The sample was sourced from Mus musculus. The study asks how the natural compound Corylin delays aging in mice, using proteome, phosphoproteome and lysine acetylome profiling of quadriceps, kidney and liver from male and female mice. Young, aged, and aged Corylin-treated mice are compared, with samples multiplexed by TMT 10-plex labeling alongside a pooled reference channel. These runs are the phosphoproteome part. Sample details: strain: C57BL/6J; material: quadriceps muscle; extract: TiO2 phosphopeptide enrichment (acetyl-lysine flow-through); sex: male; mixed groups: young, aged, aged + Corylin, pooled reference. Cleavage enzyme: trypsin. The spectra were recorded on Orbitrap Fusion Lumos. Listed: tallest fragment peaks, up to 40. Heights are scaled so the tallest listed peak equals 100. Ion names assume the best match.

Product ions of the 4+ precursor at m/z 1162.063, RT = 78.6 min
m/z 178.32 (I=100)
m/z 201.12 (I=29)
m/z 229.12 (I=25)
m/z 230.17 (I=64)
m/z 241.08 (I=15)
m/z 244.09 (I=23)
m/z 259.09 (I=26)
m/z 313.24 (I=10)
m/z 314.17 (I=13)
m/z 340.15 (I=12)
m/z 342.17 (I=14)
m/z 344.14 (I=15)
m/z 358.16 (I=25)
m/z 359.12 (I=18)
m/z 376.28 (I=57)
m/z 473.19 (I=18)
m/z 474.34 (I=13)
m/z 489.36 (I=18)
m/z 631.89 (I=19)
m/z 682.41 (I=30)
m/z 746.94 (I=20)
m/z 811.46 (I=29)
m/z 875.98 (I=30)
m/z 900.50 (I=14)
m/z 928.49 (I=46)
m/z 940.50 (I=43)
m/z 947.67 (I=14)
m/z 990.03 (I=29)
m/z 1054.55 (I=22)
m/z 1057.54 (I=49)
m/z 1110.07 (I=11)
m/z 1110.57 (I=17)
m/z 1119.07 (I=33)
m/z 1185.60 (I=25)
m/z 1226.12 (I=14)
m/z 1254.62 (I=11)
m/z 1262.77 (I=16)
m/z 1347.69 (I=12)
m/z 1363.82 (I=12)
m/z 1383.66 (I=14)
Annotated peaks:
376.28 y1
489.36 y2
947.67 y4
474.34 y4++
1262.77 y7
631.89 y7++
1363.82 y8
682.41 y8++
746.94 y9++
811.46 y10++
875.98 y11++
940.50 y12++
990.03 y13++
1054.55 y14++
1119.07 y15++
1226.12 y17++
342.17 b3
928.49 b6
1057.54 b7
1185.60 b8
1110.07 y15-H2O++
1110.57 y15-NH3++
1254.62 b9-H3PO4
1383.66 b10-H3PO4
314.17 a3
900.50 a6
201.12 internal DI-CO
229.12 internal DI
241.08 internal EE-H2O
244.09 internal DQ
259.09 internal EE
340.15 internal ELD-H2O
344.14 internal DID
358.16 internal ELD
359.12 internal DQD
473.19 internal DLED
230.17 whole tag
Candidate peptides:
1. [Acetyl]-ADIDNK[TMT6plex]EQS[Phospho]ELDQDLEDVEEVEEEETGEETK[TMT6plex]IK[TMT6plex]	fairly high, 90%
Mods: acetylation on the N-terminus, a TMT 6/10/11-plex tag on K6, phosphorylation on S9, a TMT 6/10/11-plex tag on K31 and a TMT 6/10/11-plex tag on K33
Chemical formula: C183[13C]12H314N42[15N]3O82P
Explained intensity: 88%
Cleavages seen: 17 of 32
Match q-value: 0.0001
Measured neutral mass: 4644.223 Da
Order not fixed by the main ion series: A1-I3, D4-K6, S9-E16, D17-V18, G27-E29, T30-K31